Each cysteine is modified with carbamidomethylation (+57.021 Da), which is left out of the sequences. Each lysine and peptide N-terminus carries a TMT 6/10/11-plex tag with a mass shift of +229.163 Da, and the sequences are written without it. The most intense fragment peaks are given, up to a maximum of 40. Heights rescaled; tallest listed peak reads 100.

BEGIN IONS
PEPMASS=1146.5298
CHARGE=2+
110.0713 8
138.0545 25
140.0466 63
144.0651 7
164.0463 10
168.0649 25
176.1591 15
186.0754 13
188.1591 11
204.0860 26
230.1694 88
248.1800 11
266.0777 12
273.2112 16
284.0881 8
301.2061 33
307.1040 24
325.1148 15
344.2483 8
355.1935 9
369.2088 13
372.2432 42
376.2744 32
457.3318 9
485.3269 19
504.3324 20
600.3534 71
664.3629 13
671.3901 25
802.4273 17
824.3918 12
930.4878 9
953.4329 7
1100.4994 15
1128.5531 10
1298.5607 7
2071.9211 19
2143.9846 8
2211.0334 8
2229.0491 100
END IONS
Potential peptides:
* AAIDAMQM(ox)DFECCGAK: 99%
Chemical formula: C89[13C]8H156N22[15N]2O31S4; Backbone bonds with an ion: 13 of 15; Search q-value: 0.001; Precursor neutral mass: 2291.045 Da; Residues the ladder does not order: M8-D9, G14-A15
Explained peaks:
| m/z | ion |
|---|---|
| 376.2744 | y1+ |
| 504.3324 | y3+ |
| 664.3629 | y4+ |
| 824.3918 | y5+ |
| 953.4329 | y6+ |
| 1100.4994 | y7+ |
| 301.2061 | b1+ |
| 372.2432 | b2+ |
| 485.3269 | b3+ |
| 600.3534 | b4+ |
| 671.3901 | b5+ |
| 802.4273 | b6+ |
| 930.4878 | b7+ |
| 1298.5607 | y9-CH4SO+ |
| 1128.5531 | b9-CH4SO+ |
| 273.2112 | a1+ |
| 344.2483 | a2+ |
| 457.3318 | a3+ |
| 230.1694 | tag ion |

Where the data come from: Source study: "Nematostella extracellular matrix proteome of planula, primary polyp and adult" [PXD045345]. The biological material was derived from Nematostella vectensis. Proteins were proteolysed with trypsin. MS/MS acquired on Q Exactive.